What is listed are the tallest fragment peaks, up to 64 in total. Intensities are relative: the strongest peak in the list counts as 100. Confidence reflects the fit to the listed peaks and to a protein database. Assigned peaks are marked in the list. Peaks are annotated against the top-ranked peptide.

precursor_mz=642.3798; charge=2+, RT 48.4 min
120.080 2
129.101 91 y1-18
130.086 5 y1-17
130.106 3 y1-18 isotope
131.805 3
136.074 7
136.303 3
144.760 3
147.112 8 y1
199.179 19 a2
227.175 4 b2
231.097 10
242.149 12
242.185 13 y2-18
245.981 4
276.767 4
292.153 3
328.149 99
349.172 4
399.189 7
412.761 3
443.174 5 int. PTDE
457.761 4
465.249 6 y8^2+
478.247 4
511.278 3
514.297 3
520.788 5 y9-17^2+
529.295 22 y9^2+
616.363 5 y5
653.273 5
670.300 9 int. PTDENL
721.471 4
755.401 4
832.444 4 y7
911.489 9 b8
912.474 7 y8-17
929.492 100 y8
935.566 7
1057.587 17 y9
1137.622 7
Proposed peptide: ILKPTDENLLK (99%)
Modified residues: none; Precursor error: -3.6 ppm; Matched intensity: 62%; Bond coverage: 6 of 10; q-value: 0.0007; Protein: Large ribosomal subunit protein uL15m (MRPL15, Q9P015); Species: Homo sapiens; Residues the ladder does not order: T5-D6, E7-N8
Looks chimeric with: ARIPVIAVDSDK, charge 2, m/z 642.37; its peaks: y3 (349.172); b7 (721.471); b9 (935.566); b11 (1137.622)

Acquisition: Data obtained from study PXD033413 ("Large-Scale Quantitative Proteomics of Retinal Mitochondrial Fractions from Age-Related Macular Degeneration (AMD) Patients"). The biological material was derived from Homo sapiens. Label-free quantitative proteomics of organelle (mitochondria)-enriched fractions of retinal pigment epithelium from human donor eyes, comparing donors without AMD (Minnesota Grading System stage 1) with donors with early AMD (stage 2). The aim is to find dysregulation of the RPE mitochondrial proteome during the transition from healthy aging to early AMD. Protease for the digest: trypsin. Source instrument: Orbitrap Fusion Lumos.